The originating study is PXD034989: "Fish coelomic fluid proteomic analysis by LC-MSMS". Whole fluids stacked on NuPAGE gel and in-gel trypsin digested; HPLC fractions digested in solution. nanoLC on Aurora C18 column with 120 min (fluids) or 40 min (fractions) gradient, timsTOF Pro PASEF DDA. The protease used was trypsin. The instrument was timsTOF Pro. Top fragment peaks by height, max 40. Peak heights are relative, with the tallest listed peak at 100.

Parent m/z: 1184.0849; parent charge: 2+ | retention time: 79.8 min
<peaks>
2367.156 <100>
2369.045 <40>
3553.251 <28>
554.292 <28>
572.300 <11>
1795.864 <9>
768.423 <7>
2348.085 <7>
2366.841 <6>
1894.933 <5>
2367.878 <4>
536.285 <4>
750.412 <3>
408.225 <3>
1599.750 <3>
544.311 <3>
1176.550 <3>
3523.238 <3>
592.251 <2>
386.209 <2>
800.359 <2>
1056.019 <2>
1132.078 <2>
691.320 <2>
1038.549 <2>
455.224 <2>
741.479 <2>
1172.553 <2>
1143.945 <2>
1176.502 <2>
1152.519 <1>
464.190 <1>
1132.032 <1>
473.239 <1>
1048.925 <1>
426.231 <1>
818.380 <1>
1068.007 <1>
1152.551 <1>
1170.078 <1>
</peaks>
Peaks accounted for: [(464.190, "y(3)"), (592.251, "y(4)"), (691.320, "y(5)"), (1599.750, "y(13)"), (1795.864, "y(15)"), (1894.933, "y(16)"), (386.209, "b(4)"), (473.239, "b(5)"), (572.300, "b(6)"), (768.423, "b(8)"), (455.224, "b(5)-H2O"), (554.292, "b(6)-H2O"), (750.412, "b(8)-H2O"), (544.311, "a(6)"), (2367.156, "parent")]
Peptide candidates:
  ASVQSVPVPATFVEYTVQEC[Carbamidomethyl]R | 0.90
Molecular formula: C104H163N27O34S; Calculated monoisotopic mass: 2366.1576 Da; Error: -1.0 ppm; Bond coverage: 7 of 20; Order taken from the database: A1-Q4, P7-V8, P9-T16, E19-R21